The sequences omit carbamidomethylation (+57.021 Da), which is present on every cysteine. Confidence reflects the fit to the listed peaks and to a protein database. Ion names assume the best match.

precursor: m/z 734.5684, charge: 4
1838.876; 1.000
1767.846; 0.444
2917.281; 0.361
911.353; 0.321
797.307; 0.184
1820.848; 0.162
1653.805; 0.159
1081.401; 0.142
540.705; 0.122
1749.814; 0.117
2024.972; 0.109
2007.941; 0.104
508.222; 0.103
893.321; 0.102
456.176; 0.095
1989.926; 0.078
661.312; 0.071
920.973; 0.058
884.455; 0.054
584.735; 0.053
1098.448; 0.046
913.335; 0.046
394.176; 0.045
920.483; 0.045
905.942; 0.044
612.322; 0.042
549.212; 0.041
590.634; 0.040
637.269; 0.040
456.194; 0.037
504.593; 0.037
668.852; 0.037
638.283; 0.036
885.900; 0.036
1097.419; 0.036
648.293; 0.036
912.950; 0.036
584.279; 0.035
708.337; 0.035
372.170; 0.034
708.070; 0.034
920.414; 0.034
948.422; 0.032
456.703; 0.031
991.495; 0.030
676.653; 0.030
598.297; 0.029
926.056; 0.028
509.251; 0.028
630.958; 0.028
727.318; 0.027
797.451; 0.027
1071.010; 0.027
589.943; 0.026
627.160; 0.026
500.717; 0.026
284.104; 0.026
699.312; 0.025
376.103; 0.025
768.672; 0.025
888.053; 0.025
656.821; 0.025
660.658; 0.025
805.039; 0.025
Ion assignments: 394.176 [y3 +CSK], 508.222 [y4 +N], 637.269 [y5 +E], 797.307 [y6 +C], 911.353 [y7 +N], 456.176 [y7^2+], 1097.419 [y8 +W], 549.212 [y8^2+], 584.735 [y9^2+ +A], 888.053 [y22^3+], 668.852 [b11^2+], 1653.805 [b14 +SDD], 1767.846 [b15 +N], 589.943 [b15^3+], 1838.876 [b16 +A], 2024.972 [b17 +W], 893.321 [y7-18], 540.705 [y8-17^2+], 1749.814 [b15-18], 1820.848 [b16-18], 2007.941 [b17-17], 372.170 [int NAW]
Interpretation: CLGHFTKHEILSDDNAWNCENCSK
Match confidence: 0.90
Close rivals: n/a
Modified residues: only the fixed ones; Molecular formula: C122H183N37O42S3; Monoisotopic mass: 2934.2483 Da; Error: -1.3 ppm; Intensity explained: 64%; Bonds covered: 10 of 23; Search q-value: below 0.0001; Order taken from the database: C1-L2, G3-L11, S12-D14, C22-K24

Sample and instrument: The biological source of the sample is Arabidopsis thaliana. Sample details: material: seedlings; time: 10 days; extract: anti-GFP immunoprecipitation. Digestion was done with trypsin. Run on timsTOF Pro, fragmented with CID.